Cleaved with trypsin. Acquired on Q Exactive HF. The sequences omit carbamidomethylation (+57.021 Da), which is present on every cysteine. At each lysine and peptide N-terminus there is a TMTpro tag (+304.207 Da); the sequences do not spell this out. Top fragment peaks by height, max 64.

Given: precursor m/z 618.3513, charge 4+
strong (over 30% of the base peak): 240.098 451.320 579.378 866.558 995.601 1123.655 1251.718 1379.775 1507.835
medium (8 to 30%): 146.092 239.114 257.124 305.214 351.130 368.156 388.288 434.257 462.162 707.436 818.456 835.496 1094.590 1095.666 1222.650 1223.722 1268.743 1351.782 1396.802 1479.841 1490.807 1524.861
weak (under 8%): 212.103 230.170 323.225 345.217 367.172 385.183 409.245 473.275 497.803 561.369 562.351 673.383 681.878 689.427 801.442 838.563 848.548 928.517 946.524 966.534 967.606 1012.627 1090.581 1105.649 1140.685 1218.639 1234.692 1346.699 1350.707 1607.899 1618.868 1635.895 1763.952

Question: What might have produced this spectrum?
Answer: EKEQQQQQQQQK [0.99]

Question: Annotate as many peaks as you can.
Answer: 451.320 = y1; 579.378 = y2; 707.436 = y3; 835.496 = y4; 434.257 = b1; 866.558 = b2; 995.601 = b3; 1123.655 = b4; 1251.718 = b5; 1379.775 = b6; 1507.835 = b7; 1635.895 = b8; 818.456 = b8++; 1763.952 = b9; 561.369 = y2-H2O; 562.351 = y2-NH3; 689.427 = y3-H2O; 848.548 = b2-H2O; 1105.649 = b4-H2O; 1234.692 = b5-NH3; 681.878 = b6-NH3++; 1490.807 = b7-NH3; 1618.868 = b8-NH3; 838.563 = a2; 967.606 = a3; 1095.666 = a4; 1223.722 = a5; 1351.782 = a6; 1479.841 = a7; 1607.899 = a8; 257.124 = internal QQ; 385.183 = internal QQQ; 305.214 = intact tag